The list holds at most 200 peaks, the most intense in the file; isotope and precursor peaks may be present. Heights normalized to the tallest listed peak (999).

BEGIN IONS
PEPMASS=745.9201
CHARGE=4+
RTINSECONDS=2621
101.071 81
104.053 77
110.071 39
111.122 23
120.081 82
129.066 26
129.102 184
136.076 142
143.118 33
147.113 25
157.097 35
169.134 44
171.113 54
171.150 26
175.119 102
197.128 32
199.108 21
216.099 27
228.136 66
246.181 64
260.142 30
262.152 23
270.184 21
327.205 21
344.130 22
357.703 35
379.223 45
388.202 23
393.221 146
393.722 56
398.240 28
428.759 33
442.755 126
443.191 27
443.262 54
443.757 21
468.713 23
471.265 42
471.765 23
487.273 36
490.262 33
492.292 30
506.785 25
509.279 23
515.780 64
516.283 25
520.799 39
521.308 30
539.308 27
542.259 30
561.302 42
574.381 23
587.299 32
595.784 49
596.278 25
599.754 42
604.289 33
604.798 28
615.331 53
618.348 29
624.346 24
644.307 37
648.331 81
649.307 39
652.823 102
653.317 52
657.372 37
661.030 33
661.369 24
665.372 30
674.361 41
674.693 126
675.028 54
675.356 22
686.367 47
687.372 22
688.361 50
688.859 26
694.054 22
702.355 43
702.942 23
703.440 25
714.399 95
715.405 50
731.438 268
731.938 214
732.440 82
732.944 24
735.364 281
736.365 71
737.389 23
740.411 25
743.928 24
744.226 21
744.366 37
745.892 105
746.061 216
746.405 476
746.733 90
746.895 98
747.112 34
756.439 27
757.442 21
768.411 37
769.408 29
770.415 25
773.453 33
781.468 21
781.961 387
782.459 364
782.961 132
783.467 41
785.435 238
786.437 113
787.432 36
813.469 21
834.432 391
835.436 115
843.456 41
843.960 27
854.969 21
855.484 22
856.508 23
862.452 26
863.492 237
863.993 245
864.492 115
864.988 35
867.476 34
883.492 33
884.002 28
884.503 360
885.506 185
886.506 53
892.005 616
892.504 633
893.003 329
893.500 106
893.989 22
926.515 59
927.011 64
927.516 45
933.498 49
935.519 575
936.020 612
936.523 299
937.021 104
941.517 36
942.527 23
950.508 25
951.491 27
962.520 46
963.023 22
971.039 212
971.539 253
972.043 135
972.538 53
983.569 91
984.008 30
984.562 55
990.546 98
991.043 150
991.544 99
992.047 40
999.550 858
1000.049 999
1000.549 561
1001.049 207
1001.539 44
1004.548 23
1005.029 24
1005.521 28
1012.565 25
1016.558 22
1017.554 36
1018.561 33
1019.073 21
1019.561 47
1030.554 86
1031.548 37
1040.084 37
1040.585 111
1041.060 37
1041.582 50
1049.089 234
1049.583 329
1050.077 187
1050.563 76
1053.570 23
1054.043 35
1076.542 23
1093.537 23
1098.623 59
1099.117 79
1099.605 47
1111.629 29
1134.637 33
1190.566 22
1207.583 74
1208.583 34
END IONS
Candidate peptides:
* MKQVQVAVVGASGYTGQELLRILLNHR (confident)
Mods: none
Error: +2.4 ppm
Share of listed intensity explained: 72%
Backbone bonds with an ion: 18 of 26
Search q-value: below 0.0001
Protein's organism: Akkermansia muciniphila
Measured neutral mass: 2979.651 Da
Residues the ladder does not order: M1-K2, G16-E18, R21-L23, L24-H26
Explained peaks: 101.071 Imm-Q | 104.053 Imm-M | 110.071 Imm-H | 129.066 internal GA | 129.102 internal VG-CO | 136.076 Imm-Y | 143.118 internal VA-CO | 157.097 internal VG | 171.113 internal VA | 175.119 y1 | 216.099 internal GAS | 228.136 internal QV | 260.142 b2 | 270.184 internal VAV | 327.205 internal VQV | 357.703 b6++ | 388.202 b3 | 393.221 b7++ | 393.722 b7++ M+1 | 398.240 internal VQVA | 442.755 b8++ | 487.273 b4 | 492.292 b9++ | 520.799 b10++ | 539.308 y4 | 574.381 y9++ | 615.331 b5 | 714.399 b6 | 715.405 b6 M+1 | 731.438 y12++ | 731.938 y12++ M+1 | 732.440 y12++ M+2 | 732.944 y12++ M+3 | 757.442 a7 | 768.411 b7-NH3 | 769.408 b7-NH3 M+1 | 770.415 b7-NH3 M+2 | 773.453 y13-NH3++ | 781.961 y13++ | 782.459 y13++ M+1 | 782.961 y13++ M+2 | 783.467 y13++ M+3 | 785.435 b7 | 786.437 b7 M+1 | 854.969 y14-NH3++ | 856.508 a8 | 863.492 y14++ | 863.993 y14++ M+1 | 864.492 y14++ M+2 | 864.988 y14++ M+3 | 867.476 b8-NH3 | 883.492 y15-NH3++ | 884.503 b8 | 885.506 b8 M+1 | 886.506 b8 M+2 | 892.005 y15++ | 892.504 y15++ M+1 | 893.003 y15++ M+2 | 893.500 y15++ M+3 | 926.515 y16-H2O++ | 927.011 y16-H2O++ M+1 | 927.516 y16-H2O++ M+2 | 935.519 y16++ | 936.020 y16++ M+1 | 936.523 y16++ M+2 | 937.021 y16++ M+3 | 962.520 y17-NH3++ | 963.023 y17-NH3++ M+1 | 971.039 y17++ | 971.539 y17++ M+1 | 972.043 y17++ M+2 | 972.538 y17++ M+3 | 983.569 b9 | 990.546 y18-H2O++ | 991.043 y18-NH3++ | 991.544 y18-NH3++ M+1 | 992.047 y18-NH3++ M+2 | 999.550 y18++ | 1000.049 y18++ M+1 | 1000.549 y18++ M+2 | 1001.049 y18++ M+3 | 1030.554 b20++ | 1040.084 y19-H2O++ | 1040.585 b10 | 1041.582 b10 M+1 | 1049.089 y19++ | 1049.583 y19++ M+1 | 1050.077 y19++ M+2 | 1098.623 y20++ | 1099.117 y20++ M+1 | 1099.605 b21-H2O++ | 1111.629 b11
Probable second peptide in the scan: MPDVVKFFENPVVSSAVESR, charge 3, m/z 746.38; its peaks: 262.152 y2 | 344.130 b3 | 490.262 y4 | 561.302 y5 | 648.331 y6 | 735.364 y7 | 834.432 y8 | 933.498 y9 | 1093.537 b9 | 1207.583 b10

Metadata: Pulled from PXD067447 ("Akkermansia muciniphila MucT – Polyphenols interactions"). The sample was taken from Akkermansia muciniphila ATCC BAA-835. Sample details: strain: MucT (ATCC BAA-835); material: cells; medium: basal medium; treatment: vehicle control; time: 12 h. The proteins were cleaved with trypsin. Instrument: Orbitrap Exploris 480, HCD.